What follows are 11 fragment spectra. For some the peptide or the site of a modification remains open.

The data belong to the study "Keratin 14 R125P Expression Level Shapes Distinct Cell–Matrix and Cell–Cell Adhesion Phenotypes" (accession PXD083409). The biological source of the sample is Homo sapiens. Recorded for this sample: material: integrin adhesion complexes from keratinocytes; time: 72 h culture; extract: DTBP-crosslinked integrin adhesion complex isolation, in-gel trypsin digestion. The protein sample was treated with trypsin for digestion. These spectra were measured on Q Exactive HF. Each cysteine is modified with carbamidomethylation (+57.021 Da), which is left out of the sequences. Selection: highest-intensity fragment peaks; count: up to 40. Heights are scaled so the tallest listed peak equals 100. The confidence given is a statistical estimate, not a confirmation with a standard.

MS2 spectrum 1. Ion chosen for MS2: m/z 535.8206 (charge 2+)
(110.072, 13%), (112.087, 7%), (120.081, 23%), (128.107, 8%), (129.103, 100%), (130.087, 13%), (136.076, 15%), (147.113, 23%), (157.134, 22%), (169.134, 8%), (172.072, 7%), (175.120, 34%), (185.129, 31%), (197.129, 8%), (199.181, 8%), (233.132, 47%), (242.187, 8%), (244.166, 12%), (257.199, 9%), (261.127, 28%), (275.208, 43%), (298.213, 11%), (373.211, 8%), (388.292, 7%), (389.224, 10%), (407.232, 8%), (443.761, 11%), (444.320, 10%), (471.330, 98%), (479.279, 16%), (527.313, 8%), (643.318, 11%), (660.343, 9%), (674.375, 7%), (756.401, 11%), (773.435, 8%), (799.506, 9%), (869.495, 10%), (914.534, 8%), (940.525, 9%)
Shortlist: {"IALLEEARR": 0.99}
Molecular formula: C46H83N15O14
Share of listed intensity explained: 27%
Order not fixed by the main ion series: E5-R8
Interpreted peaks:
y1: 175.12
b2: 185.13
a2: 157.13
y8 2+: 479.28
y6-NH3: 756.40
b3: 298.21
y7 2+: 443.76
y5-NH3: 643.32
y7-NH3: 869.50
y8-NH3: 940.53
y5: 660.34
precursor-NH3 2+: 527.31
y6: 773.44
immonium R-NH3: 112.09

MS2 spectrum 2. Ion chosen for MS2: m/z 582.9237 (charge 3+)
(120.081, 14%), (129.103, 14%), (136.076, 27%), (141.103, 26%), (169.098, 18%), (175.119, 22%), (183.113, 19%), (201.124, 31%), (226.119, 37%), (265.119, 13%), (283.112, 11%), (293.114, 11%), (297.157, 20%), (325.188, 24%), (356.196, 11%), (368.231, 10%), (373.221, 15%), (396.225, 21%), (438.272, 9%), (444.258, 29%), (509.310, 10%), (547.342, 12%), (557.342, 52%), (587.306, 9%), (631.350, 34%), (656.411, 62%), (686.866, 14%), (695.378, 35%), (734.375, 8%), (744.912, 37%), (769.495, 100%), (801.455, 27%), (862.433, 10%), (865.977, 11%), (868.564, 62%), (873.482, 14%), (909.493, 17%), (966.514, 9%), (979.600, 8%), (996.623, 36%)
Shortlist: {"M(+15.99)YSTDDGVQFHAFGR": 0.90}
Molecular formula: C76H107N21O25S
Share of listed intensity explained: 11%
Order not fixed by the main ion series: M1-V8, H11-G14
Interpreted peaks:
immonium Y: 136.08
y1: 175.12
immonium F: 120.08
a2: 283.11
y7: 862.43
y5: 587.31
y6: 734.38

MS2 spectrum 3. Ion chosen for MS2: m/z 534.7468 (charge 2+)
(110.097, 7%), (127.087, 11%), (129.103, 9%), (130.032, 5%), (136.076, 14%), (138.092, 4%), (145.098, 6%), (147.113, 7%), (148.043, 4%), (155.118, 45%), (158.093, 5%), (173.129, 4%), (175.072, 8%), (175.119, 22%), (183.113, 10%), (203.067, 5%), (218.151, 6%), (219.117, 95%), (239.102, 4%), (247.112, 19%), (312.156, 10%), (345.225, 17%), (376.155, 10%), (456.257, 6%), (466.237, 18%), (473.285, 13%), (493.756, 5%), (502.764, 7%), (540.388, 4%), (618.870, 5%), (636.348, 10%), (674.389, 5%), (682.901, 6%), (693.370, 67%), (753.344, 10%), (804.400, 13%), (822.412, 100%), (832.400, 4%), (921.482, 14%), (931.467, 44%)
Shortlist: {"DSLNEYEAK": 0.90}
Molecular formula: C45H69N11O19
Share of listed intensity explained: 9%
Order not fixed by the main ion series: D1-S2, N4-E7
Interpreted peaks:
immonium Y: 136.08
y6: 753.34
y1-H2O: 129.10
a2: 175.07
y1: 147.11
y2: 218.15
b2: 203.07

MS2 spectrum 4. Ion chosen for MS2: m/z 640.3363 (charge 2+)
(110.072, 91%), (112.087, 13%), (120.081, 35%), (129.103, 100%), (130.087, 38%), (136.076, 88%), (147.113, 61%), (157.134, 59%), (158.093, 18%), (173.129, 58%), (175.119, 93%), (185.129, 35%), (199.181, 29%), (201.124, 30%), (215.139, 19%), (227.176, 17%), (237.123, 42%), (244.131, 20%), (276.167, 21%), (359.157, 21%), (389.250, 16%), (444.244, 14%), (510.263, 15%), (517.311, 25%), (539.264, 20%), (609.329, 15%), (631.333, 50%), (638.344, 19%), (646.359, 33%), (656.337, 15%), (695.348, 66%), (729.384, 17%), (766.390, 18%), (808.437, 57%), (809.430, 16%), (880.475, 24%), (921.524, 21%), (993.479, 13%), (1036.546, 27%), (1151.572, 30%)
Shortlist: {"KDDILGVSYNR": 0.99}
Molecular formula: C55H90N16O19
Share of listed intensity explained: 38%
Order not fixed by the main ion series: G6-V7, S8-N10
Interpreted peaks:
y1: 175.12
immonium Y: 136.08
y6: 695.35
y7: 808.44
precursor-H2O 2+: 631.33
y10: 1151.57
y9: 1036.55
y8: 921.52
b3: 359.16
y4: 539.26
b2: 244.13
y1-NH3: 158.09
y9-NH3 2+: 510.26
immonium R-NH3: 112.09

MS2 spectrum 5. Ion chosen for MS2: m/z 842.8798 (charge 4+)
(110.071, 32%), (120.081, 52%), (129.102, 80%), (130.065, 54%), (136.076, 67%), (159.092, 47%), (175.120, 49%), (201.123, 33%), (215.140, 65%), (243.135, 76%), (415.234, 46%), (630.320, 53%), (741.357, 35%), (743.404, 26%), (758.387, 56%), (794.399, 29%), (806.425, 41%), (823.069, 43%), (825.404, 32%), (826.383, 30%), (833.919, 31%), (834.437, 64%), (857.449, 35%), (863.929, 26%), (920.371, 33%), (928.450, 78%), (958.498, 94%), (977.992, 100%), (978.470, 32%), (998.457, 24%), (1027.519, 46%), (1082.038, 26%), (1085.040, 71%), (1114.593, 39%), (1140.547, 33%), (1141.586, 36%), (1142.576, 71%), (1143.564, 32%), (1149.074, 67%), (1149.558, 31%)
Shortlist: {"IEFDNDADPTSESKEDQWM(+15.99)GVTVQSQGPGGK": 0.90}
Molecular formula: C141H214N38O56S
Share of listed intensity explained: 37%
Order not fixed by the main ion series: I1-E2, F3-D8, P9-M19, G20-V21, S25-Q26, G27-K31
Interpreted peaks:
y10: 958.50
y1-H2O: 129.10
b2: 243.14
a2: 215.14
y8: 758.39
y7: 630.32
immonium F: 120.08
immonium W: 159.09
y5: 415.23
y12: 1114.59
y9: 857.45
y8-NH3: 741.36
b8: 920.37

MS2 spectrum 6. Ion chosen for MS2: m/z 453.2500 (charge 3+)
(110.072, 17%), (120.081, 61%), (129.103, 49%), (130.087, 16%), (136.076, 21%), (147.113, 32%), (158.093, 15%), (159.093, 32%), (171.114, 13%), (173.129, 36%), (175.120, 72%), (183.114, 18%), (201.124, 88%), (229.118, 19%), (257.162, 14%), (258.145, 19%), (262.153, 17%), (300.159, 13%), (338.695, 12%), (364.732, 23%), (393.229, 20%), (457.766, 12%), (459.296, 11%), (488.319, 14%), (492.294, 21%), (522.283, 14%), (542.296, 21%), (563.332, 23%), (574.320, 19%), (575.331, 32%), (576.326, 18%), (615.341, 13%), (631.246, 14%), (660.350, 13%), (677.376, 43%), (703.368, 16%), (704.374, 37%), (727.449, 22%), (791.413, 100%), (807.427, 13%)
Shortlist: {"NKLEGLEDALQK": 0.90}
Molecular formula: C58H100N16O21
Share of listed intensity explained: 18%
Order not fixed by the main ion series: N1-G5, A9-Q11
Interpreted peaks:
y1-H2O: 129.10
y1: 147.11
b5: 542.30
y2-NH3: 258.15
y5: 574.32
y6: 703.37
y1-NH3: 130.09
y2-H2O: 257.16
y4: 459.30

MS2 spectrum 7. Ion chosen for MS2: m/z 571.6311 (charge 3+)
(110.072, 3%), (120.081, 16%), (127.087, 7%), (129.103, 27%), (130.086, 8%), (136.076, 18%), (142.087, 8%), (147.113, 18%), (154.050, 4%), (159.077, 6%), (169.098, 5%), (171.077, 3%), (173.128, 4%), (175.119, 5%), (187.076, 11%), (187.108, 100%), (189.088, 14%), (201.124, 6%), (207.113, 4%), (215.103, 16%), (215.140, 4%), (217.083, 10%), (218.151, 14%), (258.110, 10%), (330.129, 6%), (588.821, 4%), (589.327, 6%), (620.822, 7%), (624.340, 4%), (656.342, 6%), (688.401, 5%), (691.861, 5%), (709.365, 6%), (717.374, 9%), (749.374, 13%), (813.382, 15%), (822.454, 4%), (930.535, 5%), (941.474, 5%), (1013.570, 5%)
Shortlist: {"SEELSLLKPSGDYFK": 0.90}
Molecular formula: C78H121N17O26
Share of listed intensity explained: 31%
Order not fixed by the main ion series: S1-E2, E3-L7, P9-F14
Interpreted peaks:
y1-H2O: 129.10
y1: 147.11
immonium Y: 136.08
immonium F: 120.08
y7: 813.38
a2: 189.09
b2: 217.08
y1-NH3: 130.09
y8: 941.47

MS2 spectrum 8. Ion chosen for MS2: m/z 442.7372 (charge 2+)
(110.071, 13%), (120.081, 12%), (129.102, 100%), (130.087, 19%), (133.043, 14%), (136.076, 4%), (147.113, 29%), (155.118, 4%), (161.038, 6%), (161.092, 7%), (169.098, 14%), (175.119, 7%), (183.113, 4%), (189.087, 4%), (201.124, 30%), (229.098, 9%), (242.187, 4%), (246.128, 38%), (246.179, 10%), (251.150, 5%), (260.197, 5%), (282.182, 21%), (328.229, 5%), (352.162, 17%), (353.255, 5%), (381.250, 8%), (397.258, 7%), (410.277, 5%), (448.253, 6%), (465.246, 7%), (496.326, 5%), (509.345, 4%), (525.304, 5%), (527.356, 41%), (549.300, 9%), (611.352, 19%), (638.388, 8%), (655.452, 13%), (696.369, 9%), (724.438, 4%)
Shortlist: {"CIDVHLK": 0.99}
Molecular formula: C38H65N11O11S
Share of listed intensity explained: 53%
Order not fixed by the main ion series: none
Interpreted peaks:
y1-H2O: 129.10
a2: 246.13
y1: 147.11
y1-NH3: 130.09
y5: 611.35
int DVH: 352.16
a1: 133.04
immonium H: 110.07
y3: 397.26
int IDVH: 465.25
y2: 260.20
y4: 496.33
y2-H2O: 242.19
y6: 724.44

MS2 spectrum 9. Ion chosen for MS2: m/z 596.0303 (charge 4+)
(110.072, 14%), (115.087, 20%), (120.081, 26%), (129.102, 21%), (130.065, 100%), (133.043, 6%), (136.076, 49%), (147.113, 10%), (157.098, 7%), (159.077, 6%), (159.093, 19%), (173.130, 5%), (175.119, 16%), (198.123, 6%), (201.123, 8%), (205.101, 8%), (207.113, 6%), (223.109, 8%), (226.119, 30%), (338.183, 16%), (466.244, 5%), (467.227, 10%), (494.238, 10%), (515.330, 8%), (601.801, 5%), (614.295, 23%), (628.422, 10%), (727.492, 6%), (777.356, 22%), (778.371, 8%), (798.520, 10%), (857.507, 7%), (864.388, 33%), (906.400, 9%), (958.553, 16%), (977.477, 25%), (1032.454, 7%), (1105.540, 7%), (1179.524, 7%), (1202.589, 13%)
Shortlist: {"LNEHPSNNWSPQLSYFEYR": 0.99}
Molecular formula: C108H149N29O33
Share of listed intensity explained: 58%
Order not fixed by the main ion series: L1-H4, P5-N8, W9-S10
Interpreted peaks:
immonium Y: 136.08
y6: 864.39
int PQ: 226.12
immonium F: 120.08
y7: 977.48
y4: 614.30
y5: 777.36
immonium W: 159.09
y1: 175.12
y2: 338.18
immonium H: 110.07
y9: 1202.59
b4: 494.24
y3: 467.23
b8: 906.40
int LS: 201.12
b10: 1179.52
y8: 1105.54
int PQ-CO: 198.12
a4: 466.24
y9 2+: 601.80
int LS-CO: 173.13

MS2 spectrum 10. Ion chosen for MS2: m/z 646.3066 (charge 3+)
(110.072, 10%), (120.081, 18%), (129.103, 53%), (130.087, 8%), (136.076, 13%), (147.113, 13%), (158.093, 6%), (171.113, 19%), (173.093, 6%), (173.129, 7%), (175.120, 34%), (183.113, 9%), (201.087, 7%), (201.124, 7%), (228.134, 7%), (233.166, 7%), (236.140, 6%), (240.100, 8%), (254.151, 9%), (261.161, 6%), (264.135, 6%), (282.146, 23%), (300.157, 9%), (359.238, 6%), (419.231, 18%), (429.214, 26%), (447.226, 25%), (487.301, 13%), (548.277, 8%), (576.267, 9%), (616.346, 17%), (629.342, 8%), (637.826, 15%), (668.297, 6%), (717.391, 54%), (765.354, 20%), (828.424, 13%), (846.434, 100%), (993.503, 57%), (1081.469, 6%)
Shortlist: {"LNEELEKSNECAEMLK": 0.60}
Interpreted peaks:
y1-H2O: 129.10
y1: 147.11
y1-NH3: 130.09
b2: 228.13
y9: 1081.47

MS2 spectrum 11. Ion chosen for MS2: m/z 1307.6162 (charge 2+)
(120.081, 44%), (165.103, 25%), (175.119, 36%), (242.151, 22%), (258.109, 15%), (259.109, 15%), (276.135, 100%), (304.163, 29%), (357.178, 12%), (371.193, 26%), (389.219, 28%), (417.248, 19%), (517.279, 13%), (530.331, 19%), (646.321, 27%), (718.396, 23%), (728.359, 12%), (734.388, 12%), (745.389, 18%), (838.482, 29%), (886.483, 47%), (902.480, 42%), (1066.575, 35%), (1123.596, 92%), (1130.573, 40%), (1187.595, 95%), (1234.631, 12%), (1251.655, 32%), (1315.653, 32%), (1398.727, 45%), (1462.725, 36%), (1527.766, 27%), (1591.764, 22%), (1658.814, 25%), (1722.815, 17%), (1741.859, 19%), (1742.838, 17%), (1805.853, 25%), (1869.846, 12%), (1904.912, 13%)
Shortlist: {"FQLQEVM(+15.99)MEFQGPMPAGM(+15.99)LIER": 0.50, "FQLQEVM(+15.99)MEFQGPM(+15.99)PAGMLIER": 0.40, "FQLQEVMM(+15.99)EFQGPMPAGM(+15.99)LIER": 0.05, "FQLQEVMM(+15.99)EFQGPM(+15.99)PAGMLIER": 0.05}
Interpreted peaks (first sequence):
b2: 276.14
y11: 1187.60
y11-CH4SO: 1123.60
y13-CH4SO: 1398.73
immonium F: 120.08
y8: 902.48
y10: 1130.57
y13: 1462.73
y1: 175.12
y10-CH4SO: 1066.58
y12: 1315.65
y12-CH4SO: 1251.66
y8-CH4SO: 838.48
y2: 304.16
b3: 389.22
b5: 646.32
y14-CH4SO: 1527.77
int LQE: 371.19
y16-CH4SO: 1805.85
y15-CH4SO: 1658.81
int QL: 242.15
y14: 1591.76
y4: 530.33
y3: 417.25
b6: 745.39
y15: 1722.82
int QE: 258.11
b2-NH3: 259.11
b4: 517.28
y17-CH4SO: 1904.91
y6: 734.39
y16: 1869.85
int QEV: 357.18
b6-NH3: 728.36